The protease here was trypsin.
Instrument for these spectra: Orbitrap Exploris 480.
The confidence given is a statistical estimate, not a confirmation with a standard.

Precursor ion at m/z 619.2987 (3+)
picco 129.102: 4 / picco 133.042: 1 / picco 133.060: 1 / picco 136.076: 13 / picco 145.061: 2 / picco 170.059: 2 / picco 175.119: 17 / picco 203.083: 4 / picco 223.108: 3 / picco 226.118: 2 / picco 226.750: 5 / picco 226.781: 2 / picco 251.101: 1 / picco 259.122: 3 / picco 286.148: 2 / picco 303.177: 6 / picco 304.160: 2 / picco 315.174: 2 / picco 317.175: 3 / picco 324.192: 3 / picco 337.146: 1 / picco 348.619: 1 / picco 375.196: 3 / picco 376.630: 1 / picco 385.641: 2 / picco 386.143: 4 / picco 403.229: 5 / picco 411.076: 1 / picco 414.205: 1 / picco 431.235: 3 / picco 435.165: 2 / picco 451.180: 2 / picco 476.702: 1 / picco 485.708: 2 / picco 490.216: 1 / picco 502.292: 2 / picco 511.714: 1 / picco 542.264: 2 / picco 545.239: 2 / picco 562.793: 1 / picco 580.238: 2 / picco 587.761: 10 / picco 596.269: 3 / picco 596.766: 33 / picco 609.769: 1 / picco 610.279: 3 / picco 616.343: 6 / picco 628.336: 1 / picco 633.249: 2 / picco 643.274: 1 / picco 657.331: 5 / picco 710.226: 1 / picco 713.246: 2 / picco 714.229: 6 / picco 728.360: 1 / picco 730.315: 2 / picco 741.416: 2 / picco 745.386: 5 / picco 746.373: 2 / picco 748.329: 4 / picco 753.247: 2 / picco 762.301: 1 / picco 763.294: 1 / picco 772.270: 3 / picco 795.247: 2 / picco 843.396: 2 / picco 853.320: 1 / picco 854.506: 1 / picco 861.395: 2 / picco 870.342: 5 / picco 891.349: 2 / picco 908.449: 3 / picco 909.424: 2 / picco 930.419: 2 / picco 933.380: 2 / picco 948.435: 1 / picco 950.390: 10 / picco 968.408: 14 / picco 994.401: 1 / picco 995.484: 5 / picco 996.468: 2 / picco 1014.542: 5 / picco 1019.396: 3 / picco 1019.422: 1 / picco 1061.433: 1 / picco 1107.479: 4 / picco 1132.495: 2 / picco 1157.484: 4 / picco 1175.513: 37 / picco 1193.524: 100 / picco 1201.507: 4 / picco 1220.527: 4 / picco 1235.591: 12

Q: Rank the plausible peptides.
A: KWSDGSSLSYENVVER
Conf.: 0.90
Close rivals: KWSDGSSISYENVVER (0.10)
These differ only by I and L, which have the same mass.

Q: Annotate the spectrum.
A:
Y immonium	136.076
y1	175.119
b4²⁺	259.122
y2-H2O	286.148
y2	304.160
y3	403.229
y4	502.292
y5	616.343
b6-H2O	643.274
y6-NH3	728.360
b7-H2O	730.315
y6	745.386
b7	748.329
b8-H2O	843.396
b8	861.395
y7	908.449
b9-H2O	930.419
b9	948.435
y8	995.484

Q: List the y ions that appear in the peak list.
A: y1, y2, y3, y4, y5, y6, y7 and y8.